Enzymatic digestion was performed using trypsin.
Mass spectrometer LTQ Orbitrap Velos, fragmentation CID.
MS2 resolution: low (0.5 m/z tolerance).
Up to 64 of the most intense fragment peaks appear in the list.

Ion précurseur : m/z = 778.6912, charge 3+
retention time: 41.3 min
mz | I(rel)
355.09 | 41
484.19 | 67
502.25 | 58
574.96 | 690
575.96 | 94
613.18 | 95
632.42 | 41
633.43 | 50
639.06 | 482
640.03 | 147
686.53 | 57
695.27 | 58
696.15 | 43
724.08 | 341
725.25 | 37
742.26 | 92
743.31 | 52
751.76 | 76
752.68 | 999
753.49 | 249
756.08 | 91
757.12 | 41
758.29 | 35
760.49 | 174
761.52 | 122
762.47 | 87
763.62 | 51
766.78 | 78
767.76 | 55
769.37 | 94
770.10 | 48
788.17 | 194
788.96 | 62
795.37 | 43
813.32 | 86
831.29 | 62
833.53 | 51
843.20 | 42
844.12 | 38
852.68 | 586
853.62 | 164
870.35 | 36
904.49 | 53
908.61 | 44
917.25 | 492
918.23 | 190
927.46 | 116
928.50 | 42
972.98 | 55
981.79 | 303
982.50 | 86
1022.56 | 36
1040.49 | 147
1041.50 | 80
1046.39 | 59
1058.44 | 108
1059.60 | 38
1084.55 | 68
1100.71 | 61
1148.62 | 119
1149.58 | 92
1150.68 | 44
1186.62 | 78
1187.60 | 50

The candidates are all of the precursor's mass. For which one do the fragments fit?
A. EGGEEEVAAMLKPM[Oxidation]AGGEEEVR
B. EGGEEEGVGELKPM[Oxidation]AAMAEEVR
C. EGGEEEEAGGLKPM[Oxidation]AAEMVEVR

Best fit: C
Looking at matched b and y ions, we get 6 for A, 7 for B and 21 for C.

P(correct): 99%
Annotation: y10++ at 574.96, b6-H2O at 613.18, y5 at 633.43, y11++ at 639.06, y13++ at 724.08, b7-H2O or b15-H2O++ at 742.26, y14++ at 752.68, b7 at 760.49, y15++ at 788.17, b8-H2O at 813.32, b8 at 831.29, y7 at 833.53, y16++ at 852.68, b9-H2O at 870.35, y8 at 904.49, y17++ or b18++ at 917.25, b10-H2O at 927.46, b10-H2O 13C at 928.50, y18++ at 981.79, b11-H2O at 1040.49, b11-H2O 13C at 1041.50, b11 at 1058.44, b11 13C at 1059.60, y10 at 1148.62, y10 13C at 1149.58, b12 at 1186.62, b12 13C at 1187.60